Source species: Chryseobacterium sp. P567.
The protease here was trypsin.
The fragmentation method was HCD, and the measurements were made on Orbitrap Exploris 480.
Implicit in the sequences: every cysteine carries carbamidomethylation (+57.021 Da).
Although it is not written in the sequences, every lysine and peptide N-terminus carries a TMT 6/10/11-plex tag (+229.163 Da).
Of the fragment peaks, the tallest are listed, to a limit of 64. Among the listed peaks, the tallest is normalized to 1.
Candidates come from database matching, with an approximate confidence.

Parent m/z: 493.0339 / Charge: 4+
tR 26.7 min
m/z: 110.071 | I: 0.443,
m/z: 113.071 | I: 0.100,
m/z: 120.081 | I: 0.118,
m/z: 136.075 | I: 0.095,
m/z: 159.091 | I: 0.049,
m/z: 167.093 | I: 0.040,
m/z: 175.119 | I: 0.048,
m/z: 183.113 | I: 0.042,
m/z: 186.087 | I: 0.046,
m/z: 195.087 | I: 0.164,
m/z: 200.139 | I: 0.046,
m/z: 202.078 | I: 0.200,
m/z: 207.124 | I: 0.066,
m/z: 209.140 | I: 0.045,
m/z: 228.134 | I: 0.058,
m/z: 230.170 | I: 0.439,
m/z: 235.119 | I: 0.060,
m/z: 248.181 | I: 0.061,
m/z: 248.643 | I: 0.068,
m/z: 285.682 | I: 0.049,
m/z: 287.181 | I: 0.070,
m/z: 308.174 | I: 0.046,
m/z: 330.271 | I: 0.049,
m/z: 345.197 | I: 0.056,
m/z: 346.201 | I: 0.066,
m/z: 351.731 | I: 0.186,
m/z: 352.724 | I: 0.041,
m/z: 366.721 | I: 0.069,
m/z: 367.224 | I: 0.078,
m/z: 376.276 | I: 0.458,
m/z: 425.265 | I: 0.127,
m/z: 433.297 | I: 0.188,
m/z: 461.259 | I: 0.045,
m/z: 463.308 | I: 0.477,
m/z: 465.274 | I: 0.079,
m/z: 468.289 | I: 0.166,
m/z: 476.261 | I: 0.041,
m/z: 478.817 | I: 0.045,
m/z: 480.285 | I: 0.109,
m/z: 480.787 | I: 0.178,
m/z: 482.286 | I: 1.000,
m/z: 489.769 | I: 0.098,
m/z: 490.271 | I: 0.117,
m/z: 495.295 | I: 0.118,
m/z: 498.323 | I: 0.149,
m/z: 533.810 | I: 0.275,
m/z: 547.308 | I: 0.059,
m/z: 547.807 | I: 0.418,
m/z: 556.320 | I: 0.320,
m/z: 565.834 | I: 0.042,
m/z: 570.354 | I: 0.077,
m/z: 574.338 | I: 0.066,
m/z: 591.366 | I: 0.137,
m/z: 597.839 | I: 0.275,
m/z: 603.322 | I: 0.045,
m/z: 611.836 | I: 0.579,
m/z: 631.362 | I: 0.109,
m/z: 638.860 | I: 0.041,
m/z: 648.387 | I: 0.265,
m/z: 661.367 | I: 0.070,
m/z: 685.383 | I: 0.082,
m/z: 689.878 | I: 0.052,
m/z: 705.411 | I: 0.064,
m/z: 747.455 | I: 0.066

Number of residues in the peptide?
Residues: 11.

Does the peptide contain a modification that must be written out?
No, none to report.

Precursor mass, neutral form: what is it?
In daltons, 1968.106, from (m/z − 1.00728) × 4.

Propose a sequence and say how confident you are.
  KDFNMQVGQSK (near certain)

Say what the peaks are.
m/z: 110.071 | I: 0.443 ?,
m/z: 113.071 | I: 0.100 ?,
m/z: 120.081 | I: 0.118 imm. F,
m/z: 136.075 | I: 0.095 ?,
m/z: 159.091 | I: 0.049 ?,
m/z: 167.093 | I: 0.040 ?,
m/z: 175.119 | I: 0.048 ?,
m/z: 183.113 | I: 0.042 ?,
m/z: 186.087 | I: 0.046 internal-GQ,
m/z: 195.087 | I: 0.164 ?,
m/z: 200.139 | I: 0.046 internal-QV-CO,
m/z: 202.078 | I: 0.200 ?,
m/z: 207.124 | I: 0.066 ?,
m/z: 209.140 | I: 0.045 ?,
m/z: 228.134 | I: 0.058 internal-QV,
m/z: 230.170 | I: 0.439 tag ion,
m/z: 235.119 | I: 0.060 ?,
m/z: 248.181 | I: 0.061 ?,
m/z: 248.643 | I: 0.068 ?,
m/z: 285.682 | I: 0.049 ?,
m/z: 287.181 | I: 0.070 y3-H2O²⁺,
m/z: 308.174 | I: 0.046 ?,
m/z: 330.271 | I: 0.049 ?,
m/z: 345.197 | I: 0.056 ?,
m/z: 346.201 | I: 0.066 ?,
m/z: 351.731 | I: 0.186 b2²⁺,
m/z: 352.724 | I: 0.041 ?,
m/z: 366.721 | I: 0.069 ?,
m/z: 367.224 | I: 0.078 ?,
m/z: 376.276 | I: 0.458 y1,
m/z: 425.265 | I: 0.127 b3²⁺,
m/z: 433.297 | I: 0.188 ?,
m/z: 461.259 | I: 0.045 ?,
m/z: 463.308 | I: 0.477 y2,
m/z: 465.274 | I: 0.079 ?,
m/z: 468.289 | I: 0.166 ?,
m/z: 476.261 | I: 0.041 ?,
m/z: 478.817 | I: 0.045 ?,
m/z: 480.285 | I: 0.109 ?,
m/z: 480.787 | I: 0.178 ?,
m/z: 482.286 | I: 1.000 b4²⁺,
m/z: 489.769 | I: 0.098 ?,
m/z: 490.271 | I: 0.117 ?,
m/z: 495.295 | I: 0.118 ?,
m/z: 498.323 | I: 0.149 ?,
m/z: 533.810 | I: 0.275 ?,
m/z: 547.308 | I: 0.059 ?,
m/z: 547.807 | I: 0.418 b5²⁺,
m/z: 556.320 | I: 0.320 ?,
m/z: 565.834 | I: 0.042 ?,
m/z: 570.354 | I: 0.077 ?,
m/z: 574.338 | I: 0.066 y3-NH3,
m/z: 591.366 | I: 0.137 y3,
m/z: 597.839 | I: 0.275 ?,
m/z: 603.322 | I: 0.045 b6-NH3²⁺,
m/z: 611.836 | I: 0.579 b6²⁺,
m/z: 631.362 | I: 0.109 y4-NH3,
m/z: 638.860 | I: 0.041 ?,
m/z: 648.387 | I: 0.265 y4,
m/z: 661.367 | I: 0.070 b7²⁺,
m/z: 685.383 | I: 0.082 ?,
m/z: 689.878 | I: 0.052 b8²⁺,
m/z: 705.411 | I: 0.064 ?,
m/z: 747.455 | I: 0.066 y5

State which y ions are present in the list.
y1, y2, y3, y4 and y5.

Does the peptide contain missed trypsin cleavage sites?
1, namely after K1.

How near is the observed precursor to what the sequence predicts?
Compared with the calculated m/z (493.0341), the error amounts to -0.3 ppm.